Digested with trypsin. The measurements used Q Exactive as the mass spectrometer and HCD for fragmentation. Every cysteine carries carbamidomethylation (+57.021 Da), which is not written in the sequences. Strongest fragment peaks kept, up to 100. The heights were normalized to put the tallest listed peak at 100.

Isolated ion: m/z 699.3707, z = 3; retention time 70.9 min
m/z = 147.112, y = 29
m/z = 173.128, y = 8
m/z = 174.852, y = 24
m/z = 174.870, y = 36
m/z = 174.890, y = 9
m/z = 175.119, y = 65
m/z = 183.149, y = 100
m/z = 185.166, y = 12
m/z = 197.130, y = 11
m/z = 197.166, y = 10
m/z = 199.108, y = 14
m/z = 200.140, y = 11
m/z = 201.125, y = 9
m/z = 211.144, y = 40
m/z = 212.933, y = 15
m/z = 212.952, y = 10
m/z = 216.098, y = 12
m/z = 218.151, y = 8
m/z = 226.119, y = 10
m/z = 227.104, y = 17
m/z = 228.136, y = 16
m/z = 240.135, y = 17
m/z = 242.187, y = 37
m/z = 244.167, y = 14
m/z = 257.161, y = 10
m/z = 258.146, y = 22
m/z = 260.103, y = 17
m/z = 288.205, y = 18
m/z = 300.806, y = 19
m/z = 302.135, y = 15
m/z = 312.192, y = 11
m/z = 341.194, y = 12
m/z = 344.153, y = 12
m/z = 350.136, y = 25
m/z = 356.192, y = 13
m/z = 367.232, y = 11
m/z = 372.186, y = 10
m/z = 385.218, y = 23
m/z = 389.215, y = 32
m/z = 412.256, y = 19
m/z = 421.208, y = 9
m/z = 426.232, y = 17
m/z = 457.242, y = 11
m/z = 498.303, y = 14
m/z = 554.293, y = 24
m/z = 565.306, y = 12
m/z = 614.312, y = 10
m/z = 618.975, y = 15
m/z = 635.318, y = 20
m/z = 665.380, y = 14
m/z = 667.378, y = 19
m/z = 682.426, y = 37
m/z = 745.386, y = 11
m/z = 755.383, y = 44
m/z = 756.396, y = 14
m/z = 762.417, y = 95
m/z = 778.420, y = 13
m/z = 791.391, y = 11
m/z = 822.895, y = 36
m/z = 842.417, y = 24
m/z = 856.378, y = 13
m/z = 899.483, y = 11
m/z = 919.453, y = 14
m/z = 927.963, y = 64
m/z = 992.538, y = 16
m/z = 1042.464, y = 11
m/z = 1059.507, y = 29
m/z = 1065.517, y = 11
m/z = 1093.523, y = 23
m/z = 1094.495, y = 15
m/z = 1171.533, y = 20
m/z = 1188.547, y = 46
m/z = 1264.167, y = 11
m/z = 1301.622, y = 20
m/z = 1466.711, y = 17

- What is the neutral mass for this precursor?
  The neutral mass is 2095.090 Da, from (m/z − 1.00728) × 3.

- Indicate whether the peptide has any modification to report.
  No reportable modification.

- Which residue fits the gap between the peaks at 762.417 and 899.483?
  The separation is 137.066, consistent with histidine (H) at residue mass 137.059.

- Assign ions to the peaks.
  147.112 → y1 +K
389.215 → y3 +NQ
762.417 → y6 +PYL
899.483 → y7 +H
1059.507 → y8 +C
1188.547 → y9 +E
1301.622 → y10 +I
822.895 → y13++ +TNQ
927.963 → y15++ +PI
618.975 → y15+++
242.187 → b2 +IK
257.161 → y2-H2O
258.146 → y2-NH3
372.186 → y3-NH3
745.386 → y6-NH3
1171.533 → y9-NH3
919.453 → y15-NH3++
218.151 → b4-NH3++
312.192 → int PIT
356.192 → int NQI
426.232 → int PITN
457.242 → int ITNQ
554.293 → int PITNQ
667.378 → int PITNQI

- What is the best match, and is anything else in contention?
  IKPITNQIECHPYLNQK
Chance of being right: 0.99